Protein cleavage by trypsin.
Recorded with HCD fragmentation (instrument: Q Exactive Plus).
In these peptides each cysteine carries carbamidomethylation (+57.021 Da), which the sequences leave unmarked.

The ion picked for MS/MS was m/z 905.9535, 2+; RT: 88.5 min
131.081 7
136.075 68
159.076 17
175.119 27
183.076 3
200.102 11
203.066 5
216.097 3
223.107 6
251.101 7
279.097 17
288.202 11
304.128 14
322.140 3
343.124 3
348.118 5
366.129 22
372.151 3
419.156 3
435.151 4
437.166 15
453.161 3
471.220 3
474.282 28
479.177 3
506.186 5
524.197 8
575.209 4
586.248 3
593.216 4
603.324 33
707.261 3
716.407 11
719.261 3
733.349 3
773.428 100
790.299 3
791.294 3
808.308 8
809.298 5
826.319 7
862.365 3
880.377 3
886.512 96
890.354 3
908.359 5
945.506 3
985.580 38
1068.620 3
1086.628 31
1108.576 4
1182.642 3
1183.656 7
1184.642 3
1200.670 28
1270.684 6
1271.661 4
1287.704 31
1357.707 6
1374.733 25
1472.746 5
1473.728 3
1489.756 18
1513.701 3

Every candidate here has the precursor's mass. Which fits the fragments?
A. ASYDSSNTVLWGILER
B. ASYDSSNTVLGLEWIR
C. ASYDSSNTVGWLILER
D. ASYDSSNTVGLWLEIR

B

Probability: 99%
Assignments: 773.428 [y6], 886.512 [y7], 136.075 [Imm-Y], 985.580 [y8], 603.324 [y4], 1086.628 [y9], 1287.704 [y11], 1200.670 [y10], 474.282 [y3], 175.119 [y1], 1374.733 [y12], 366.129 [internal-SYD], 1489.756 [y13], 159.076 [b2], 279.097 [internal-YD], 437.166 [b4], 304.128 [b3-H2O], 716.407 [y5], 288.202 [y2], 808.308 [b8-H2O], 524.197 [b5], 131.081 [a2], 251.101 [internal-SY], 826.319 [b8], 223.107 [internal-SY-CO], 1357.707 [y12-NH3], 1270.684 [y11-NH3], 506.186 [b5-H2O], 203.066 [internal-DS], 348.118 [internal-SYD-H2O], 908.359 [b9-NH3], 1472.746 [y13-NH3], 809.298 [b8-NH3], 593.216 [b6-H2O], 453.161 [internal-SYDS], 216.097 [internal-NT], 707.261 [b7-H2O], 1068.620 [y9-H2O], 322.140 [b3], 419.156 [b4-H2O]